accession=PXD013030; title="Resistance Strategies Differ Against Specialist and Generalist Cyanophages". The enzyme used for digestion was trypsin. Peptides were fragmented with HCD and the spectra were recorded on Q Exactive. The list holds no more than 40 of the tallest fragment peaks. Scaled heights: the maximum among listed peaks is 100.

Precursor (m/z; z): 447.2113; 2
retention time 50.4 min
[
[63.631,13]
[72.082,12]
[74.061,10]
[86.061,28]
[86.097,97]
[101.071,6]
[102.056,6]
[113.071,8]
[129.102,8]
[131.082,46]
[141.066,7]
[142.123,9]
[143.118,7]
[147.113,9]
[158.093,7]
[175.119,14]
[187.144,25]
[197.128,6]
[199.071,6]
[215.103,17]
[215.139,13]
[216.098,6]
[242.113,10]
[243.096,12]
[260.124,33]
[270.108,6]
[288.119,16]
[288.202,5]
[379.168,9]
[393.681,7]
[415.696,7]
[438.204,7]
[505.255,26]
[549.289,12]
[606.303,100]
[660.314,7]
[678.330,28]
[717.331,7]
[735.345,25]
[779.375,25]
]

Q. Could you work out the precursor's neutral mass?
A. First m/z − 1.00728, then × 2: 892.408 Da.

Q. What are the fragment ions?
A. 175.119 -> y1; 288.202 -> y2; 505.255 -> y4; 606.303 -> y5; 735.345 -> y6; 288.119 -> b2; 158.093 -> y1-NH3; 717.331 -> y6-H2O; 270.108 -> b2-H2O; 131.082 -> a1; 260.124 -> a2; 438.204 -> p-H2O++; 74.061 -> immonium T; 86.097 -> immonium L/I; 102.056 -> immonium E

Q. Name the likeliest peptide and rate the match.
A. (+57.02)-TETGC(+57.02)LR
ID confidence: highly likely
Runners-up: n/a

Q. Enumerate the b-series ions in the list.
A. b2.